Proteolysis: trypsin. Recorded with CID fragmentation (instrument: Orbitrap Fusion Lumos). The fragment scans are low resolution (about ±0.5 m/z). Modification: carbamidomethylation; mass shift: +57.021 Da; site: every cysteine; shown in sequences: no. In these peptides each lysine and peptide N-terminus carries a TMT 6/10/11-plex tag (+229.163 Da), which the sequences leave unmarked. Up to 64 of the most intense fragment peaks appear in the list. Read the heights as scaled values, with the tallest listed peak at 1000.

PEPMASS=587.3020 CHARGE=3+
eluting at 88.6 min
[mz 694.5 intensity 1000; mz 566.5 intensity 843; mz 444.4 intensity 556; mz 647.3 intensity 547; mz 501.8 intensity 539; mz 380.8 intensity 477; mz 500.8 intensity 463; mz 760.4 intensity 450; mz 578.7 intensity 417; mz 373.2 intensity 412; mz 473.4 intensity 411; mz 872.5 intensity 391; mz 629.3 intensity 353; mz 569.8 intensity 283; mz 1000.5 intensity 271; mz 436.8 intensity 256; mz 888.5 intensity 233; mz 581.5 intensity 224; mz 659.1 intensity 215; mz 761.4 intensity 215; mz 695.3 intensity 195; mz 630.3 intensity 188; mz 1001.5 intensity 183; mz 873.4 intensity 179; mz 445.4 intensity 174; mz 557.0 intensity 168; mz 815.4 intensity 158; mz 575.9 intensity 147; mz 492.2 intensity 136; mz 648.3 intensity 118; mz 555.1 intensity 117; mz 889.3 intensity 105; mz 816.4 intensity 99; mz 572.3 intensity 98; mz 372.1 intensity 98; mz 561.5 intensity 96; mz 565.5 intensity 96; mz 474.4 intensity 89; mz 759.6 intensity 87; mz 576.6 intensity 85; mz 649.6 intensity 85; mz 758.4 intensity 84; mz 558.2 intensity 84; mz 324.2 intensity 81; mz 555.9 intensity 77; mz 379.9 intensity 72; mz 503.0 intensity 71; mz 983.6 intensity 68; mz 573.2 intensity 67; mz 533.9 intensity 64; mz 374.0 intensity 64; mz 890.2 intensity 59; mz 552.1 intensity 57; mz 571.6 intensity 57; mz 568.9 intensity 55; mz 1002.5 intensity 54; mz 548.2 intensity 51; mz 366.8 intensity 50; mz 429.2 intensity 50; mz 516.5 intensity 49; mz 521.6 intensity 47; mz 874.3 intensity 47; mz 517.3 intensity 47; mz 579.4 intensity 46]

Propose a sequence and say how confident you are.
  M[+15.9949]GNVIQGGEGQAPTR (0.99)

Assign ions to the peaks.
y3+ 373.2; y7++ 379.9; y9++ 436.8; y4+ 444.4; y4+ 13C 445.4; b7++ 473.4; y10++ 500.8; b8++ 501.8; b3+ 548.2; b9++ 566.5; y5+ 572.3; p-H2O+++ 581.5; y6+ 629.3; b4+ 647.3; b4+ 13C 648.3; b11++ 659.1; b12++ 694.5; y7+ 758.4; b5+ 760.4; b5+ 13C 761.4; y8+ 815.4; y8+ 13C 816.4; y9+ 872.5; y9+ 13C 873.4; b6+ 888.5; b6+ 13C 889.3; y10+ 1000.5; y10+ 13C 1001.5

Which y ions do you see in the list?
y3, y4, y5, y6, y7, y8, y9 and y10.